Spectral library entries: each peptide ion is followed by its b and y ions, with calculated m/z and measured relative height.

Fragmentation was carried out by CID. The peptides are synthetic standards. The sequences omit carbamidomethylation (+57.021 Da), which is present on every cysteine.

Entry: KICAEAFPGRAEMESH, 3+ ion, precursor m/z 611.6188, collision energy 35
237.131	2	b4^2
242.186	21	b2
243.109	110	y2
252.100	2	y4^2
337.171	3	b6^2
352.139	7	y6^2
372.151	17	y3
402.217	16	b3
410.705	2	b7^2
430.190	3	y7^2
458.701	8	y8^2
459.231	4	b8^2
473.254	17	b4
487.742	8	b9^2
503.192	42	y4
507.227	117	y9^2
565.792	34	b10^2
580.761	62	y10^2
601.311	17	b11^2
602.297	192	b5
616.280	26	y11^2
632.234	9	y5
665.832	83	b12^2
673.334	52	b6
680.801	113	y12^2
703.272	30	y6
716.320	194	y13^2
731.352	60	b13^2
796.335	999	y14^2
820.402	63	b7
839.390	471	b15^2
852.877	595	y15^2
859.373	21	y7
916.394	10	y8
917.455	9	b8
974.476	2	b9
1013.447	118	y9
1130.578	1	b10
1160.515	23	y10
1231.552	13	y11
1330.657	2	b12
1360.595	8	y12
1431.632	2	y13
1461.698	1	b13

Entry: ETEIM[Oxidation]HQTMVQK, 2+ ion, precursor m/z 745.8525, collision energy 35
231.098	32	b2
275.171	274	y2
360.140	166	b3
374.240	316	y3
379.163	6	b6^2
436.226	125	y7^2
443.192	19	b7^2
473.224	102	b4
493.716	43	b8^2
505.280	337	y4
509.744	148	y8^2
559.236	39	b9^2
566.286	734	y9^2
606.328	507	y5
620.260	102	b5
630.807	270	y10^2
672.800	206	b11^2
681.331	917	y11^2
734.387	493	y6
757.319	164	b6
871.445	999	y7
885.377	264	b7
986.425	198	b8
1018.481	625	y8
1117.465	222	b9
1131.565	95	y9
1216.534	528	b10
1260.608	33	y10
1344.592	290	b11

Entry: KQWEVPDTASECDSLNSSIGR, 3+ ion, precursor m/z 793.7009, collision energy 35
222.124	5	b3^2
232.140	74	y2
257.161	6	b2
336.179	12	b5^2
345.224	71	y3
384.706	17	b6^2
417.227	43	y8^2
432.257	125	y4
442.219	8	b7^2
443.240	29	b3
519.289	259	y5
528.261	37	b9^2
554.756	110	y10^2
572.283	135	b4
619.278	99	y11^2
633.331	344	y6
636.299	51	b11^2
662.794	188	y12^2
671.351	772	b5
698.312	69	y13^2
716.314	178	b12^2
746.416	202	y7
748.836	96	y14^2
768.404	164	b6
806.349	30	y15^2
817.344	93	b14^2
833.448	215	y8
854.876	999	y16^2
873.886	379	b15^2
883.431	48	b7
904.410	109	y17^2
930.907	254	b16^2
948.474	201	y9
968.931	82	y18^2
974.423	200	b17^2
984.479	65	b8
1017.939	219	b18^2
1055.516	112	b9
1061.971	140	y19^2
1074.481	550	b19^2
1102.992	100	b20^2
1108.505	156	y10
1126.000	191	y20^2
1142.548	39	b10
1237.548	54	y11
1271.590	64	b11
1324.580	34	y12
1395.617	3	y13
1431.621	5	b12

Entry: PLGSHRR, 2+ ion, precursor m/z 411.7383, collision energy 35
175.119	999	y1
211.144	348	b2
268.166	98	b3
278.159	125	y4^2
306.670	634	y5^2
324.682	83	b6^2
331.220	103	y2
355.198	269	b4
363.212	686	y6^2
468.279	205	y3
492.257	291	b5
555.311	59	y4
612.332	405	y5
648.358	995	b6
725.417	73	y6

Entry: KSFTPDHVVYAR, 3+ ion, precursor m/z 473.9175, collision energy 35
175.119	17	y1
182.105	1	b3^2
216.134	14	b2
246.156	17	y2
254.648	2	y4^2
281.155	1	b5^2
304.182	23	y5^2
363.203	9	b3
372.711	265	y6^2
407.198	469	b7^2
409.219	235	y3
430.225	21	y7^2
456.732	443	b8^2
464.250	54	b4
478.751	165	y8^2
506.267	92	b9^2
508.288	868	y4
529.275	196	y9^2
561.303	3	b5
587.798	13	b10^2
602.809	234	y10^2
607.356	311	y5
623.317	13	b11^2
646.325	999	y11^2
676.330	127	b6
744.415	28	y6
813.389	121	b7
859.442	5	y7
912.457	4	b8
956.495	85	y8
1011.526	1	b9
1057.542	9	y9

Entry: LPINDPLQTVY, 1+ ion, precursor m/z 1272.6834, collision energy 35
382.197	1	y3
438.271	17	b4
510.256	14	y4
553.298	295	b5
623.340	8	y5
650.351	114	b6
720.393	341	y6
763.435	201	b7
835.420	42	y7
891.493	428	b8
949.463	36	y8
992.541	215	b9
1062.547	9	y9
1091.609	999	b10
1159.599	63	y10

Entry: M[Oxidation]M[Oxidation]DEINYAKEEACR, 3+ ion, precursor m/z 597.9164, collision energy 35
168.078	1	y2^2
175.119	11	y1
268.118	6	y4^2
295.078	62	b2
335.150	29	y2
396.687	100	y6^2
406.187	107	y3
410.105	22	b3
432.206	106	y7^2
513.737	95	y8^2
535.229	122	y4
539.148	47	b4
564.739	29	b9^2
570.759	439	y9^2
627.301	129	y10^2
629.260	23	b10^2
652.232	26	b5
664.272	224	y5
691.822	549	y11^2
693.781	39	b11^2
729.300	3	b12^2
749.336	999	y12^2
766.275	64	b6
792.367	104	y6
809.315	8	b13^2
822.853	125	y13^2
863.404	37	y7
929.338	21	b7
1000.375	40	b8
1026.467	13	y8
1128.470	5	b9
1140.510	5	y9
1386.555	1	b11
1457.592	1	b12

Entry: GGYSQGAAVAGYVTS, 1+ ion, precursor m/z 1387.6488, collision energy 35
469.229	1	y4
493.204	12	b5
526.251	5	y5
550.226	21	b6
597.288	16	y6
621.263	10	b7
692.300	55	b8
696.356	64	y7
767.393	50	y8
791.368	307	b9
838.430	29	y9
862.405	248	b10
895.452	66	y10
919.427	120	b11
1023.511	54	y11
1082.490	723	b12
1110.543	72	y12
1181.559	999	b13
1273.606	25	y13
1282.606	646	b14
1330.627	6	y14

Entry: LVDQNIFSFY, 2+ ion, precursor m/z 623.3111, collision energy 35
182.081	44	y1
213.160	6	b2
328.187	7	b3
329.150	92	y2
416.182	132	y3
456.245	29	b4
563.250	904	y4
570.288	45	b5
676.334	26	y5
683.372	999	b6
790.377	25	y6
830.441	182	b7
917.473	73	b8
918.436	38	y7
1033.463	5	y8
1064.541	191	b9

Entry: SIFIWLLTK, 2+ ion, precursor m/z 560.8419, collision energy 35
201.123	158	b2
248.160	171	y2
348.192	115	b3
361.245	78	y3
387.250	1	y6^2
460.784	410	y7^2
461.276	410	b4
474.329	90	y4
517.326	22	y8^2
647.355	47	b5
660.408	268	y5
760.439	75	b6
773.492	177	y6
873.523	196	b7
920.560	999	y7
974.571	39	b8
1033.644	1	y8